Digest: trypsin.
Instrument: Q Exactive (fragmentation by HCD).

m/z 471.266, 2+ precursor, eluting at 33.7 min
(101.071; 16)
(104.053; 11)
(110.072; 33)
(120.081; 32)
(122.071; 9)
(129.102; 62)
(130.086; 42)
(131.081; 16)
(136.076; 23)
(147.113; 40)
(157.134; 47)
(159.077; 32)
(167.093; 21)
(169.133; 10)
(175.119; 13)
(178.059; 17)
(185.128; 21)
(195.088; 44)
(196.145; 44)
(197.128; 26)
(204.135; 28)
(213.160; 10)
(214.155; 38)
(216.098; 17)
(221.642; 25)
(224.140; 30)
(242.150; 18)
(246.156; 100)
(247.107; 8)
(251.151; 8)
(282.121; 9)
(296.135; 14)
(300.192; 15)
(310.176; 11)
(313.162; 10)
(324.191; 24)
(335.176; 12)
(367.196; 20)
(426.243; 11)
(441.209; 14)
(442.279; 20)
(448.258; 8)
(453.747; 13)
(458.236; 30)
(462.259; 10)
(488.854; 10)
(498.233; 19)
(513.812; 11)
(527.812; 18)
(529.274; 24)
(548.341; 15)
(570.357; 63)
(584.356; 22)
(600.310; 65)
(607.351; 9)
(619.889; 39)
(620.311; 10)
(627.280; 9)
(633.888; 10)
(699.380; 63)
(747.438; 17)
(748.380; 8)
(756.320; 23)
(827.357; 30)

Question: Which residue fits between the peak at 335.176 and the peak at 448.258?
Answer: With a residue mass of 113.084, leucine or isoleucine (L/I) matches the gap of 113.082.

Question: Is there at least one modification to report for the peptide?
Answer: No, none.

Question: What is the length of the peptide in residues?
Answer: Residues: 9.

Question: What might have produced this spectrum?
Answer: GHSIVLMGK
Assignment confidence: good

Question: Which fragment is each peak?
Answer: 147.113 -> y1; 204.135 -> y2; 335.176 -> y3; 448.258 -> y4; 747.438 -> y7; 195.088 -> b2; 282.121 -> b3; 607.351 -> b6; 129.102 -> y1-H2O; 130.086 -> y1-NH3; 167.093 -> a2; 462.259 -> parent-H2O++; 104.053 -> M immonium; 110.072 -> H immonium
Probably mixed in: QLVAAPDAR/2 at m/z 470.76, with 175.119 -> y1; 242.150 -> b2; 246.156 -> y2; 458.236 -> y4; 529.274 -> y5; 600.310 -> y6; 699.380 -> y7